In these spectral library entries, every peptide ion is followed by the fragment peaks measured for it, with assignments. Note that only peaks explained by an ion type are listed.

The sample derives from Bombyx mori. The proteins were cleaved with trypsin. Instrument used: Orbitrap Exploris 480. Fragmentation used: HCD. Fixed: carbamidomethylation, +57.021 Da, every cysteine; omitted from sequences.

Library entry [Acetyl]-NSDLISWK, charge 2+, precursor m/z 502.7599
420.23 100 "y3"
147.11 70 "y1"
533.31 58 "y4"
333.19 47 "y2"
129.10 43 "y1-H2O"
129.07 39 "a1"
159.09 37 "imm W"
130.09 36 "y1-NH3"
761.43 35 "y6"
646.40 34 "y5"
359.12 23 "b3"
226.08 22 "b2-H2O"
157.06 19 "b1"
201.12 17 "int IS"
246.13 15 "int SW-CO"
848.45 14 "y7"
274.12 14 "int SW"
342.10 11 "b3-NH3"
229.12 10 "int DL"
341.11 8 "b3-H2O"
216.10 8 "a2"
314.21 7 "int LIS"
429.24 7 "int SDLI"
173.13 6 "int IS-CO"
Reliability: highly likely